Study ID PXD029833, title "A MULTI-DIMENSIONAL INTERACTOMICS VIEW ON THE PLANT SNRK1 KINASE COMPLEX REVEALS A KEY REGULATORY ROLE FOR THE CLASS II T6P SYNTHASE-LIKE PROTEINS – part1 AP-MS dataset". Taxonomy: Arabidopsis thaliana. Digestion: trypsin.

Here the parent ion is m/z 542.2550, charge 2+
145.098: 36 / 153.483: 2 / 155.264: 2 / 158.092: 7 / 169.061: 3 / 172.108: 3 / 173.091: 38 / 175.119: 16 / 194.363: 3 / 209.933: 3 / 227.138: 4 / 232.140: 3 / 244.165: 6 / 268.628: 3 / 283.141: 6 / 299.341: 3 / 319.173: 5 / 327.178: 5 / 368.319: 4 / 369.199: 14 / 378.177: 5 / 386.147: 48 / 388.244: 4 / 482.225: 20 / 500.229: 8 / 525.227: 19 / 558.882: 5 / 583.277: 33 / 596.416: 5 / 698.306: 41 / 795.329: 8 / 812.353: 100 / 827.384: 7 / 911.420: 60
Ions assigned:
  145.098 a2
  158.092 y1-NH3
  173.091 b2
  175.119 y1
  244.165 a3
  283.141 y5-H2O^2
  319.173 y3
  583.277 y5
  698.306 y6
  795.329 y7-NH3
  812.353 y7
  911.420 y8
Potential peptides: {"TAVNDTYGSR": "near certain"}
Molecular formula: C44H70N14O18
Mass error: -3.5 ppm
Matched intensity: 67%
Cleavages seen: 6 of 9
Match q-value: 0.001
Precursor neutral mass: 1082.495 Da
Residues whose order the peaks leave open: T1-A2, T6-Y7, G8-S9